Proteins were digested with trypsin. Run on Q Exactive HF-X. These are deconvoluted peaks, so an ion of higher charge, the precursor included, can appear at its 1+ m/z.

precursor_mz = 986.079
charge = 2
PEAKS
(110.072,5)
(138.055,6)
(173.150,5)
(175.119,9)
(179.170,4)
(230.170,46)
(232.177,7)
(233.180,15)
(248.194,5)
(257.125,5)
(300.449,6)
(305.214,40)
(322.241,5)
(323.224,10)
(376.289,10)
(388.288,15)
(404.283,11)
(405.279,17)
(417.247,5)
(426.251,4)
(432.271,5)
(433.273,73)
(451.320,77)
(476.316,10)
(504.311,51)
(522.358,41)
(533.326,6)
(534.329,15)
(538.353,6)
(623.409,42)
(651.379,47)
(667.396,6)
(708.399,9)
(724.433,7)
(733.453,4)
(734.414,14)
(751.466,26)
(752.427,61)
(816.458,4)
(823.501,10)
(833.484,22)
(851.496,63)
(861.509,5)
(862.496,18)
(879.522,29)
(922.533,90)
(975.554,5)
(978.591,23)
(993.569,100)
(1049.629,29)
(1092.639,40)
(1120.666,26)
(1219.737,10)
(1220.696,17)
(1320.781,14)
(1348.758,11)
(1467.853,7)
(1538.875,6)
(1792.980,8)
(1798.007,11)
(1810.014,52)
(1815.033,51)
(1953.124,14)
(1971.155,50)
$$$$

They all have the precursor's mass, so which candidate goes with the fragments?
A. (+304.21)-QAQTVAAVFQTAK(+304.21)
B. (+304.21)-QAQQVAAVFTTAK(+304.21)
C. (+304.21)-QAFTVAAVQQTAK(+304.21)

Choice C, (+304.21)-QAFTVAAVQQTAK(+304.21).

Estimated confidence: 99%
Marked peaks: 257.13 internal QQ, 305.21 intact tag, 405.28 a1, 433.27 b1, 451.32 y1, 476.32 a2, 504.31 b2, 522.36 y2, 623.41 y3, 651.38 b3, 724.43 a4, 733.45 y4-H2O, 751.47 y4, 752.43 b4, 823.50 a5, 833.48 b5-H2O, 851.50 b5, 861.51 y5-H2O, 862.50 y5-NH3, 879.52 y5, 922.53 b6, 975.55 b7-H2O, 978.59 y6, 993.57 b7, 1049.63 y7, 1092.64 b8, 1120.67 y8, 1219.74 y9, 1220.70 b9, 1320.78 y10, 1348.76 b10, 1467.85 y11, 1538.88 y12, 1971.16 parent